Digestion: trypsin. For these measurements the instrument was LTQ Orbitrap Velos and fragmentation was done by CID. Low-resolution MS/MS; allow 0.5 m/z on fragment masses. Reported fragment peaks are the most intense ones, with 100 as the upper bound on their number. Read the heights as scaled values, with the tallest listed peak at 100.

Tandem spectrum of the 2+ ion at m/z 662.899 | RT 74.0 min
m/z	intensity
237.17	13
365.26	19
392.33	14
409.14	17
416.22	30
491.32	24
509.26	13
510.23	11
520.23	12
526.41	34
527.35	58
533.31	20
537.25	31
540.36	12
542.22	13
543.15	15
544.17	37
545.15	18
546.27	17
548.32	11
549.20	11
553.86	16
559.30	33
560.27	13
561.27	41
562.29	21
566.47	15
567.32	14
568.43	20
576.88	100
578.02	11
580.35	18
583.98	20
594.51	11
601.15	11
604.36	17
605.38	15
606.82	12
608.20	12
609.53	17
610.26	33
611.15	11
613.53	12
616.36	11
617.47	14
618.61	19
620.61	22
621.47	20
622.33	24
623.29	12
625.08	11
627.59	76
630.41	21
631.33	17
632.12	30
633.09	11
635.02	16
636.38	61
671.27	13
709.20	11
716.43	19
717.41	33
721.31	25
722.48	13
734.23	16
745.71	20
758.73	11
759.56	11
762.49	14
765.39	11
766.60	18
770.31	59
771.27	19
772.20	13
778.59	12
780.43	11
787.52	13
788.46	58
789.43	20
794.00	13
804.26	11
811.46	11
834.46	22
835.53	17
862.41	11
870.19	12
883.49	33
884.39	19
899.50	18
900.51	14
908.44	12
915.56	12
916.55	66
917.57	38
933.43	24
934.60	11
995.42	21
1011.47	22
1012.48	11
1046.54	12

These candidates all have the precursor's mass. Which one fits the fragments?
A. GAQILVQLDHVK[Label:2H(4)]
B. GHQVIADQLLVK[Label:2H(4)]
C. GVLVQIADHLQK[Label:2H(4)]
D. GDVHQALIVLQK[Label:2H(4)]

D: GDVHQALIVLQK[Label:2H(4)].

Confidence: 99%
Labelled peaks:
ion	m/z
y3	392.33
b4	409.14
y4	491.32
b5-NH3	520.23
y9++	527.35
b5	537.25
y10++	576.88
y5	604.36
b6	608.20
y6	717.41
b7	721.31
b7 isotope	722.48
y7	788.46
y7 isotope	789.43
b8	834.46
y8-NH3	899.50
y8	916.55
y8 isotope	917.57
b9	933.43
b9 isotope	934.60
b10	1046.54